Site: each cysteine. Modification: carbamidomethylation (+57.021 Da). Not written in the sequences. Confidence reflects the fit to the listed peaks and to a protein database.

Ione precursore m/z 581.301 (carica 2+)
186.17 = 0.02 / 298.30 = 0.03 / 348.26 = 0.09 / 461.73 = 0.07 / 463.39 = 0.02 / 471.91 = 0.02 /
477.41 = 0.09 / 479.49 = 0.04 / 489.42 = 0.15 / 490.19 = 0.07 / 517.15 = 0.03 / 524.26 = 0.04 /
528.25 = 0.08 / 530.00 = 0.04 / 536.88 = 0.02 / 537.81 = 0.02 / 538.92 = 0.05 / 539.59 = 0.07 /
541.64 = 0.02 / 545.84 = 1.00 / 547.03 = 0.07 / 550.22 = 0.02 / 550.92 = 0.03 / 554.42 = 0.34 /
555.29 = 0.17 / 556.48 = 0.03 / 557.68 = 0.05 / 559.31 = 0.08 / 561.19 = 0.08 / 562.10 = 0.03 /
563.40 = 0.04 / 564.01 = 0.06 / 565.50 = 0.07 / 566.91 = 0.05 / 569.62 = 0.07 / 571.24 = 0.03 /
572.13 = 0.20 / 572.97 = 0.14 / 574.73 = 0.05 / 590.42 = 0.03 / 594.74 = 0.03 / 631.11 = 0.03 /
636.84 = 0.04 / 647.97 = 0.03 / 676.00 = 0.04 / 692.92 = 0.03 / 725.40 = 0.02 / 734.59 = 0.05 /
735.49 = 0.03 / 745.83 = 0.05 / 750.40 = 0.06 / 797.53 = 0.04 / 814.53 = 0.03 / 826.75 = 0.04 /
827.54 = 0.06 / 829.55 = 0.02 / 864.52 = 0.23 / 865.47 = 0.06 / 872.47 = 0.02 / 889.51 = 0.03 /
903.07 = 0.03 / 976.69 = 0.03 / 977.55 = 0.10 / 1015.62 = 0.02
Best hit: ALLNCLESNK
Estimated confidence: 0.99
PTMs: only the fixed ones; Molecular formula: C48H84N14O17S; Theoretical neutral mass: 1160.5860 Da; Explained intensity: 52%; Cleavages seen: 8 of 9; Protein match: Carbamoyl phosphate synthase large chain (carB, A0ABT5UR16); Residues: 1046-1055; Precursor neutral mass: 1160.587 Da; Order not fixed by the main ion series: S8-N9
Peak assignments: [(298.30, "b3"), (348.26, "y3"), (477.41, "y4"), (489.42, "y8²⁺"), (545.84, "y9²⁺"), (554.42, "b5-H2O"), (572.13, "parent-H2O²⁺"), (590.42, "y5"), (750.40, "y6"), (797.53, "b7-NH3"), (814.53, "b7"), (864.52, "y7"), (865.47, "y7+i"), (977.55, "y8"), (1015.62, "b9")]

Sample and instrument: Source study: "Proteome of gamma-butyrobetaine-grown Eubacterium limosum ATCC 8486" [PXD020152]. This sample is of Eubacterium limosum origin. Recorded for this sample: strain: ATCC 8486; genome: CP019962.1; material: cells; treatment: gamma-butyrobetaine as growth substrate; dose: 50 mM; medium: defined anaerobic low salt medium. Digestion: trypsin. Which instrument? Orbitrap Fusion. Fragment masses are of low resolution, good to about 0.5 m/z.